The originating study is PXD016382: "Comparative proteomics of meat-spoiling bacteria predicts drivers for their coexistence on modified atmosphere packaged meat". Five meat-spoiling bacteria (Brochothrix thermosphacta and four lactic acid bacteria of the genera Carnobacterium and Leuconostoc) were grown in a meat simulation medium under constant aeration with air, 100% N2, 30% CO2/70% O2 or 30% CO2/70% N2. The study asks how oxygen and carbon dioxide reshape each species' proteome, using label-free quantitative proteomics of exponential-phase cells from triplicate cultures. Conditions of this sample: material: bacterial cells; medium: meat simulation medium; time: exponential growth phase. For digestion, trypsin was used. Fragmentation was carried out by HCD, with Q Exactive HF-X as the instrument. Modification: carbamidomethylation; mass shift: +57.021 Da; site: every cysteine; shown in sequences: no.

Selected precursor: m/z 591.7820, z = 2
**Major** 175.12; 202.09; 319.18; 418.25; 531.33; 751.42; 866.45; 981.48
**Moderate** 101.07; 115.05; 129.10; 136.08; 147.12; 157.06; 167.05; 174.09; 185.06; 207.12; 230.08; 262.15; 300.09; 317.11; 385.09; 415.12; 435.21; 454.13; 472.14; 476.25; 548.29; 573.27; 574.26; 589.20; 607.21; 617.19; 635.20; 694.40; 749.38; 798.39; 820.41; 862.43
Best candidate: SNDDGYIVGSR, probability 99%
Monoisotopic mass: 1181.5313 Da
Matched intensity: 73%
Cleavages seen: 9 of 10
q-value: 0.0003
From protein: DNA polymerase III PolC-type (polC, A0A1D2JQL0)
Organism: Brochothrix thermosphacta
Neutral mass: 1181.549 Da
Residues the ladder does not order: S1-N2
Fragment annotation: 136.08 -> imm Y, 174.09 -> a2, 175.12 -> y1, 185.06 -> b2-NH3, 202.09 -> b2, 230.08 -> internal ND, 262.15 -> y2, 300.09 -> b3-NH3, 317.11 -> b3, 319.18 -> y3, 415.12 -> b4-NH3, 418.25 -> y4, 472.14 -> b5-NH3, 531.33 -> y5, 635.20 -> b6-NH3, 694.40 -> y6, 751.42 -> y7, 866.45 -> y8, 981.48 -> y9